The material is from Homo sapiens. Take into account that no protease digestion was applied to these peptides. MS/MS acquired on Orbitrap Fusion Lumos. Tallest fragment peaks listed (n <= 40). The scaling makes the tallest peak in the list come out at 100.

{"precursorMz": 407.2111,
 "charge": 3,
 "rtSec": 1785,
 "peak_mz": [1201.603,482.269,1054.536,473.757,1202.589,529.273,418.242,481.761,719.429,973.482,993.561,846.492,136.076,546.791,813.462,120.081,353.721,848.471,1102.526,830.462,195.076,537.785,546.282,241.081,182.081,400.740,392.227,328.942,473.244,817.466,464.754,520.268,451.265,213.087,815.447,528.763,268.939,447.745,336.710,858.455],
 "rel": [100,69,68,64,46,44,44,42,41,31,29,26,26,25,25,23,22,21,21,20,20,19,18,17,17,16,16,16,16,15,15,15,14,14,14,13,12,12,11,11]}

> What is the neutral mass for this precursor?
The neutral mass is 1218.611 Da, from (m/z − 1.00728) × 3.

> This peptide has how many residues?
Its length is 9 residues.

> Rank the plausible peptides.
QENEQRRLF
Estimated probability: 0.99
Other contenders: nothing close

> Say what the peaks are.
719.429 (y5); 848.471 (y6); 481.761 (y7++); 546.282 (y8++); 1054.536 (b8); 418.242 (y3-NH3); 830.462 (y6-H2O); 473.244 (y7-NH3++); 241.081 (b2-NH3); 120.081 (imm F)